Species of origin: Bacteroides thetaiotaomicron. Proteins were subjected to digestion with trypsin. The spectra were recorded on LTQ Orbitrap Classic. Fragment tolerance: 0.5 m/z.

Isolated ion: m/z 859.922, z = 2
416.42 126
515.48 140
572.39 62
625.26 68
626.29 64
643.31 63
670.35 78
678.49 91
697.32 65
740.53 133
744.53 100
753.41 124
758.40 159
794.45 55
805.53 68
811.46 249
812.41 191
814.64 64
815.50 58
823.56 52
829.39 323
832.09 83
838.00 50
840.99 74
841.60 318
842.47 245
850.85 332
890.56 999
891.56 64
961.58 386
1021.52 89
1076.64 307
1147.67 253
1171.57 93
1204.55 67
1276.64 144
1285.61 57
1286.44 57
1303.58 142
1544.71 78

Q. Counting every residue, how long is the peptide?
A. 15 residues.

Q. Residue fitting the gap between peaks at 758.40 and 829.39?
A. The gap equals 70.99 and corresponds to alanine (A), which has a residue mass of 71.04.

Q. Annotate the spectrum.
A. 416.42 y3+, 515.48 y4+, 678.49 y5+, 890.56 y7+, 961.58 y8+, 1076.64 y9+, 1147.67 y10+, 1276.64 y11+, 753.41 y13++, 572.39 b5+, 643.31 b6+, 758.40 b7+, 829.39 b8+, 1204.55 b11+, 1303.58 b12+, 1544.71 b14+, 744.53 y13-H2O++, 625.26 b6-H2O+, 740.53 b7-H2O+, 811.46 b8-H2O+, 1285.61 b12-H2O+, 850.85 prec-H2O++, 891.56 y7+ M+1

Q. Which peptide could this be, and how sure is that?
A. VNTQEADAPDYVLQR (99%)

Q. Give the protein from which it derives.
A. Aminoglycoside phosphotransferase family protein (KQP68_01855, A0A412G7V5), residues 34 to 48; the same sequence is also encoded elsewhere (other genes: 7).

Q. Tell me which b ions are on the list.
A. b5, b6, b7, b8, b11, b12 and b14.

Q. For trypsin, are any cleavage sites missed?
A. None were missed.